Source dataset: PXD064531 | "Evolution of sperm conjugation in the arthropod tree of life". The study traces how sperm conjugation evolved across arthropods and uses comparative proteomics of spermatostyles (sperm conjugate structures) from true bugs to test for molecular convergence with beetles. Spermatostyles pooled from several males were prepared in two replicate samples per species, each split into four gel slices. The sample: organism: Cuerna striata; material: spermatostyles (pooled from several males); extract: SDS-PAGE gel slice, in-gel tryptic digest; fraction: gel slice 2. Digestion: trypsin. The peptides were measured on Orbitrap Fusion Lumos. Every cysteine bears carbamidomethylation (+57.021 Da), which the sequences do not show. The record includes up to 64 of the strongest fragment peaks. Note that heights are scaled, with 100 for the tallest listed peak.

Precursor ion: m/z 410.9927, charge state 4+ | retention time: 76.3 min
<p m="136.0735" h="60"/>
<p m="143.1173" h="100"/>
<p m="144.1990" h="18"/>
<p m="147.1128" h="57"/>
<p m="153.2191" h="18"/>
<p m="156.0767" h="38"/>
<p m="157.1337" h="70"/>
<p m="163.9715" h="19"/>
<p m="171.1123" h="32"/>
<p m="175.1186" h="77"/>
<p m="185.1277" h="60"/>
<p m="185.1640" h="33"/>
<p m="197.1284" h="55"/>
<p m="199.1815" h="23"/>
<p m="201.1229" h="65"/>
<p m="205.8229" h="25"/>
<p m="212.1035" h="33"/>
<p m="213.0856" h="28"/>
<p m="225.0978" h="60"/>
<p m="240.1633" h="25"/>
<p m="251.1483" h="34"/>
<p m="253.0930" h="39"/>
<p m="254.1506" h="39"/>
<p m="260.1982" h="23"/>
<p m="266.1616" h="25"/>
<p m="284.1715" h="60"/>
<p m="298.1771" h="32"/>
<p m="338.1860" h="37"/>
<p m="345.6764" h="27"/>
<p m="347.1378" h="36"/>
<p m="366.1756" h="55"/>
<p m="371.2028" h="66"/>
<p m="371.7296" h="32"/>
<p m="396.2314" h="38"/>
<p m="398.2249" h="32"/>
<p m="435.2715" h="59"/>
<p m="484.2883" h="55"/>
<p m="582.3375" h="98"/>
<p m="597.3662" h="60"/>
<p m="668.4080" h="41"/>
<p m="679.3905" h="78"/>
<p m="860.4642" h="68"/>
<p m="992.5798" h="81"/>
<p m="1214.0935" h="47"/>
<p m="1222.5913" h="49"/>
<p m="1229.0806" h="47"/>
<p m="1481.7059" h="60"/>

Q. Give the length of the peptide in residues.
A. 15 residues long.

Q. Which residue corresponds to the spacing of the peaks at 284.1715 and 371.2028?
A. Here the gap is 87.0313, a match for serine (S) with its residue mass of 87.0320.

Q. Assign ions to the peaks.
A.
147.1128	y1
284.1715	y2
371.2028	y3
484.2883	y4
597.3662	y5
668.4080	y6
992.5798	y9
185.1277	b2
860.4642	b8
679.3905	b13++
266.1616	y2-H2O
157.1337	a2
366.1756	int. LDH

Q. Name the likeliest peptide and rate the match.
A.
1) IAVLDHPNLALLSHK	99%

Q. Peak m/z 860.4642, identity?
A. The ion observed at m/z 860.4642 is b8. It represents the first 8 residues (IAVLDHPN), charge 1+.